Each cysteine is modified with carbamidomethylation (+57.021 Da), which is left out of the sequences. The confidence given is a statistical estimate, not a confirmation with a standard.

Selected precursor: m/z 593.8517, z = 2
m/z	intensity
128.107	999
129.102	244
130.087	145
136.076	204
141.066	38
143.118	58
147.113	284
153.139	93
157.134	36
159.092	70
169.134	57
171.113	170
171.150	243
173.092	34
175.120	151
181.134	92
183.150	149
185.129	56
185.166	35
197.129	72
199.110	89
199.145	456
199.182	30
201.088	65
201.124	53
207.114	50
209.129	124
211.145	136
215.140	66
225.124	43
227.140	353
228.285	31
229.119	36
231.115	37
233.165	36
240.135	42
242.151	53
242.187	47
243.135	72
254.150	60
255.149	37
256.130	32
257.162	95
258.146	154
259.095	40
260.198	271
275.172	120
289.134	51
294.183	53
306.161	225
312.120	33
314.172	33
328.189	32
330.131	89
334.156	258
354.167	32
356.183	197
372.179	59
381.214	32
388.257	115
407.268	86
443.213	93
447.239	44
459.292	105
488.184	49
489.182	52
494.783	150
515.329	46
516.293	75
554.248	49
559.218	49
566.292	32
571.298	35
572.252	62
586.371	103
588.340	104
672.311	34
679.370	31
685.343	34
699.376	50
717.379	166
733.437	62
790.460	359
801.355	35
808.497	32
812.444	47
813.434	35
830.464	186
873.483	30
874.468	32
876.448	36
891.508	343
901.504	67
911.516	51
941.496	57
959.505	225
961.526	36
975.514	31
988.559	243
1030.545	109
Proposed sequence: VVPTGFANLLR (very high)
Modifications: none
Molecular formula: C55H91N15O14
Theoretical neutral mass: 1185.6870 Da
Intensity explained: 22%
Protein: beta-glucosidase (692627, Q86D78)
Protein positions: 372-382
Residues whose order the peaks leave open: N8-L10
Fragment ions: [(171.150, "a(2)"), (175.120, "y(1)"), (181.134, "b(2)-H2O"), (199.145, "b(2)"), (256.130, "int(PTG)"), (494.783, "y(9)²⁺"), (515.329, "y(4)"), (586.371, "y(5)"), (733.437, "y(6)"), (790.460, "y(7)"), (891.508, "y(8)"), (988.559, "y(9)")]

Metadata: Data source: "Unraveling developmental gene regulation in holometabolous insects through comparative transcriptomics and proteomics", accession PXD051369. Organism: Bombyx mori. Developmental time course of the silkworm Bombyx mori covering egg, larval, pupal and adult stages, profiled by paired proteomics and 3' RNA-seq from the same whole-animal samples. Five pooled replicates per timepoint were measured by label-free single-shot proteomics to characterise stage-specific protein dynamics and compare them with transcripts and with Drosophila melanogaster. The sample: material: whole animal; time: pupa, day 3 post-pupation; stage: pupa. Enzyme used for proteolysis: trypsin. Recorded with HCD fragmentation (instrument: Orbitrap Exploris 480).